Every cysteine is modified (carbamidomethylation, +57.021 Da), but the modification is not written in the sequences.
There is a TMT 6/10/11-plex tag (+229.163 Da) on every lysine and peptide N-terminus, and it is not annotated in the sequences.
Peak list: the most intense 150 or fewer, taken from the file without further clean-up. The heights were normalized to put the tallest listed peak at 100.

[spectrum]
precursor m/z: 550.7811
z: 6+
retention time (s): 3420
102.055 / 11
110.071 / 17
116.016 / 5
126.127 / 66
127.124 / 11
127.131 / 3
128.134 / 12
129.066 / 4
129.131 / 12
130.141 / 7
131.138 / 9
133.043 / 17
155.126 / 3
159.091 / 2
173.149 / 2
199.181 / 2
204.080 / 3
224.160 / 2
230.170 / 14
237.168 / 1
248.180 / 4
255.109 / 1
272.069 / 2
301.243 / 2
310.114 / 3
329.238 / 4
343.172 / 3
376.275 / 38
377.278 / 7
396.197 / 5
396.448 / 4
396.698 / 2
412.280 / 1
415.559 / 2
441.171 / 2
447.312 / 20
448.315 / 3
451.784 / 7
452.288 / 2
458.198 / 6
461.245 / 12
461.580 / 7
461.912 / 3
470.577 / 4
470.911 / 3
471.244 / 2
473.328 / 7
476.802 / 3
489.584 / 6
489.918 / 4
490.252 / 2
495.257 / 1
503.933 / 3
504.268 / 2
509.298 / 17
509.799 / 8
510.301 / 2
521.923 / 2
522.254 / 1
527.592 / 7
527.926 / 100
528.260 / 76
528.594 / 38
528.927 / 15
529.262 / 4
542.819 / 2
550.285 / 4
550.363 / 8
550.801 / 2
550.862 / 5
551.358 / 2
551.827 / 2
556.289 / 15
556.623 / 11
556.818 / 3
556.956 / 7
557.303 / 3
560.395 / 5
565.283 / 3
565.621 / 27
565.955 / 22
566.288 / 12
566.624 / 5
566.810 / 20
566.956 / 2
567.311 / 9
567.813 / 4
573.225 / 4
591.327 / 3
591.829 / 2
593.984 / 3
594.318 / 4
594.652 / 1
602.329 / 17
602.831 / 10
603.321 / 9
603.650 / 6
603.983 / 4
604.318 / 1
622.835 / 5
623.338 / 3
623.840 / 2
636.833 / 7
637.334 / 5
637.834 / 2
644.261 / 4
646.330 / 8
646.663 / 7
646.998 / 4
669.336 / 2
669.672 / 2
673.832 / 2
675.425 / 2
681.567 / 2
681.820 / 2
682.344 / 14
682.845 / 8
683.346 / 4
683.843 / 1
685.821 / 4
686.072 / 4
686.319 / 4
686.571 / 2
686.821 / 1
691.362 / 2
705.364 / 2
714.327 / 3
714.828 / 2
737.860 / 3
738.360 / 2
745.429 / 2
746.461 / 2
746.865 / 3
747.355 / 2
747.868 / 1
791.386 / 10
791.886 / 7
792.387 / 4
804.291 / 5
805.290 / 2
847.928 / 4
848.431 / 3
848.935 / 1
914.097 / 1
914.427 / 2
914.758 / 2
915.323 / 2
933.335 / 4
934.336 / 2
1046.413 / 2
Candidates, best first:
1. VHKECCHGDLLECADDRADLAK - 0.99
Modifications: only the fixed ones; Molecular formula: C129[13C]12H230N37[15N]3O44S3; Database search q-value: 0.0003; Source protein: Albumin (ALB, P02769); Protein positions: 264-285; Neutral mass: 3298.643 Da; Order not shown by the fragments: H2-K3
Peaks accounted for:
imm E 102.06
imm H 110.07
reporter ion 126.13
reporter ion 127.12
reporter ion 127.13
reporter ion 128.13
reporter ion 129.13
reporter ion 130.14
reporter ion 131.14
imm C(cam) 133.04
y2++ 224.16
intact tag 230.17
a1 301.24
HGD internal 310.11
b1 329.24
DRA internal 343.17
y1 376.28
y1 M+1 377.28
b3++ 412.28
y2 447.31
y2 M+1 448.32
y6++ 451.78
y6++ M+1 452.29
ADDR internal 458.20
b7+++ 470.58
b7+++ M+1 470.91
DLLE internal 471.24
b4++ 476.80
b8+++ 489.58
b8+++ M+1 489.92
b8+++ M+2 490.25
y7++ 509.30
y7++ M+1 509.80
y7++ M+2 510.30
b9+++ 527.93
b9+++ M+1 528.26
b9+++ M+2 528.59
b9+++ M+3 528.93
b5++ 556.82
y3 560.40
b10+++ 565.62
b10+++ M+1 565.96
b10+++ M+2 566.29
b10+++ M+3 566.62
y8++ 566.81
y8++ M+1 567.31
y8++ M+2 567.81
y9++ 602.33
y9++ M+1 602.83
b11+++ 603.32
b11+++ M+1 603.65
b11+++ M+2 603.98
b11+++ M+3 604.32
b6++ 636.83
b6++ M+1 637.33
b6++ M+2 637.83
b12+++ 646.33
b12+++ M+1 646.66
b12+++ M+2 647.00
y10-NH3++ 673.83
y4 675.43
y10++ 682.34
y10++ M+1 682.85
y10++ M+2 683.35
y10++ M+3 683.84
b7++ 705.36
y11-H2O++ 737.86
y11-H2O++ M+1 738.36
y5 746.46
y11++ 746.87
b9++ 791.39
b9++ M+1 791.89
b9++ M+2 792.39
b10++ 847.93
b10++ M+1 848.43
b10++ M+2 848.94
b19+++ 914.10
b19+++ M+1 914.43
b19+++ M+2 914.76

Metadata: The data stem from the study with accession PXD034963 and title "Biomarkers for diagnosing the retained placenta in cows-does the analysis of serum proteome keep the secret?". The sample was sourced from Bos taurus. The study asked whether the serum proteome of dairy cows reveals biomarkers of retained placenta. Serum collected 12-24 h after calving from 9 cows with retained placenta and 6 with physiologic puerperium was compared by TMT-labelled LC-MS/MS, with each run holding five samples plus a pooled internal standard. Sample conditions: material: serum; time: 12-24 h after calving; mixed groups: retained placenta and physiologic puerperium samples plus pooled internal standard. The digesting enzyme was trypsin. The measurements were made on Q Exactive.